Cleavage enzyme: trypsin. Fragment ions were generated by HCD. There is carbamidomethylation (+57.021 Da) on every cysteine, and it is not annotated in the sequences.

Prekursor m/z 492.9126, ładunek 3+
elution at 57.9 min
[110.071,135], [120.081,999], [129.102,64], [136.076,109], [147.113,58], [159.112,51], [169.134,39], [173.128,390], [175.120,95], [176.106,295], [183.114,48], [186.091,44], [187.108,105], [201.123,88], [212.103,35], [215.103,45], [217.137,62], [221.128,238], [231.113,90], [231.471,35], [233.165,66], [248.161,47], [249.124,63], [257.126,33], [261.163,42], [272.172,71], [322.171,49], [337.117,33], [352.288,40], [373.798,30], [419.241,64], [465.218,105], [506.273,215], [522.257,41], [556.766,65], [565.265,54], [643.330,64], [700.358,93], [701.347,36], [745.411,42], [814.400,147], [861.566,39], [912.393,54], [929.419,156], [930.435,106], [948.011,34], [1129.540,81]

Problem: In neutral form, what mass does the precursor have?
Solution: A neutral mass of 1475.716 Da follows from (m/z − 1.00728) × 3.

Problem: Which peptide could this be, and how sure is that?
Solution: {"FTVSLDNGHSFPR": "high, 99%"}

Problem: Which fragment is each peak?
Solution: 110.071 H immonium | 120.081 F immonium | 159.112 int(VS-CO) | 173.128 int(TV-CO) | 175.120 y(1) | 183.114 int(TV-H2O) | 187.108 int(VS) | 201.123 int(TV) | 221.128 a(2) | 231.113 b(2)-H2O | 249.124 b(2) | 272.172 y(2) | 322.171 y(5)++ | 419.241 y(3) | 465.218 y(8)++ | 506.273 y(4) | 556.766 y(10)-NH3++ | 565.265 y(10)++ | 643.330 y(5) | 700.358 y(6) | 814.400 y(7) | 912.393 y(8)-NH3 | 929.419 y(8) | 1129.540 y(10)

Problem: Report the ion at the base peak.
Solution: mz=120.081; ion=F immonium; description=the immonium ion of phenylalanine

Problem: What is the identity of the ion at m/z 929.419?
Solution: m/z 929.419 is assigned as y(8), that is, the last 8 residues (DNGHSFPR), charge 1+.